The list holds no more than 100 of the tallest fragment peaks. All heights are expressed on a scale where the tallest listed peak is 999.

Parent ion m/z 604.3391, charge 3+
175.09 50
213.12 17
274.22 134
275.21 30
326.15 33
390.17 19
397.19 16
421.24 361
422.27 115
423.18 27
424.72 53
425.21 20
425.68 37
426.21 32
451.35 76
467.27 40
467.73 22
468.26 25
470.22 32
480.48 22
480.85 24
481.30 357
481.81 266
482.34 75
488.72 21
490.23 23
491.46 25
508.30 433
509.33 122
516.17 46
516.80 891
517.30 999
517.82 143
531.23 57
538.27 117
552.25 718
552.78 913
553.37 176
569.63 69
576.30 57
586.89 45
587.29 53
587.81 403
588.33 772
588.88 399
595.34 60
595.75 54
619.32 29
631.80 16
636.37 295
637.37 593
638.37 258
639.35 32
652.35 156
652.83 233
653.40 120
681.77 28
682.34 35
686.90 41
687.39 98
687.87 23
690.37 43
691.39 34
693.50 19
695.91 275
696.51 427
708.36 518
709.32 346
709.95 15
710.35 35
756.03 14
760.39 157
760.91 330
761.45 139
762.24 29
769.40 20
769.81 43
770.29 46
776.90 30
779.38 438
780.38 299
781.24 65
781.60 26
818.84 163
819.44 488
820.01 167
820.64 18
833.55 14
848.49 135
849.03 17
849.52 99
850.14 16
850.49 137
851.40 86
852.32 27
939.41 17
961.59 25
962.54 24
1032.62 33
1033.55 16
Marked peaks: y1 at 175.09 | y2 at 274.22 | y3 at 421.24 | y4 at 508.30 | y5 at 637.37 | y6 at 708.36 | y7 at 779.38 | y8 at 850.49 | b3 at 636.37 | b5 at 848.49 | b6 at 961.59 | b7 at 1032.62 | b7^2+ at 517.30 | b8^2+ at 552.78 | b9^2+ at 587.81 | b10^2+ at 652.83 | b11^2+ at 695.91 | b12^2+ at 769.40 | b13^2+ at 819.44 | y4-H2O at 490.23 | y5-H2O at 619.32 | y6-H2O at 690.37 | b12-H2O^2+ at 760.39 | y3 M+1 at 422.27 | y4 M+1 at 509.33 | y5 M+1 at 638.37 | y8 M+1 at 851.40 | b7 M+1 at 1033.55
Proposed sequence: [TMTpro]-FLAPDLAAAESFVR (99%)
Formula: C78[13C]7H132N18[15N]2O23
Monoisotopic mass: 1809.9950 Da
Mass error: +0.3 ppm
Explained intensity: 48%
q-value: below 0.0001
Protein: Histidine ammonia-lyase (hutH, A0A291QF73)
Observed mass: 1809.995 Da

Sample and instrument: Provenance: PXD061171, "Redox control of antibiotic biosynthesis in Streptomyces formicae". The sample was taken from Streptomyces formicae. Experimental condition: material: whole-cell biomass; medium: SFM agar; time: 5 days growth. The sample was digested using trypsin. MS/MS on Orbitrap Eclipse, fragmentation by CID. Fragment masses are of low resolution, good to about 0.5 m/z.